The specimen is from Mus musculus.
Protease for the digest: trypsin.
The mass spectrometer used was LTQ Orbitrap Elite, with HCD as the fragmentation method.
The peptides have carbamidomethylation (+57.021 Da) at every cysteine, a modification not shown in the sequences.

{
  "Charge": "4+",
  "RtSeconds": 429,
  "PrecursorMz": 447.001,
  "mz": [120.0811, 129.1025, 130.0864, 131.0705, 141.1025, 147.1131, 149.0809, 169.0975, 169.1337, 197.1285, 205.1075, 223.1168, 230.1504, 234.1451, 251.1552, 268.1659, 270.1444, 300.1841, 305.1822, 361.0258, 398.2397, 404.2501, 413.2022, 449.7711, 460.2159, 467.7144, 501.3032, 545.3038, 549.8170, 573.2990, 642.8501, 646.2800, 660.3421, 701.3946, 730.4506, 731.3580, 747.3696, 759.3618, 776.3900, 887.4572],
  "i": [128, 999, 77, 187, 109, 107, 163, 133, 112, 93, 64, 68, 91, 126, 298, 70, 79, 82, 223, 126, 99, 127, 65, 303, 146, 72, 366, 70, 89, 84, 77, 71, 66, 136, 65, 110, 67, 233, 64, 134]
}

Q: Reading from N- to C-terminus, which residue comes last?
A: K, lysine.

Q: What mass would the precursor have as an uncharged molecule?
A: 1783.975 Da = 4 × (m/z − 1.00728).

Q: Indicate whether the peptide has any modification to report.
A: No, none.

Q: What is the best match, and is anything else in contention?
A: {"ADSRESLKPATKPVASK": "99%"}

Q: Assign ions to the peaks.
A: 129.1025 [y1-18], 130.0864 [y1-17], 147.1131 [y1], 234.1451 [y2], 251.1552 [y5^2], 268.1659 [internal PVA], 270.1444 [internal PAT], 300.1841 [y9^3], 305.1822 [y3], 398.2397 [internal KPAT], 404.2501 [y4], 449.7711 [y9^2], 460.2159 [internal SRES], 501.3032 [y5], 642.8501 [b12^2], 646.2800 [b6], 730.4506 [y7], 759.3618 [b7], 887.4572 [b8]

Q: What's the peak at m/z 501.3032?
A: The ion y5 gives the peak at m/z 501.3032; it corresponds to the last 5 residues (PVASK), charge 1+.

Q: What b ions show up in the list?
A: b6, b7, b8 and b12.

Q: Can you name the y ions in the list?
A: y1, y2, y3, y4, y5, y7 and y9.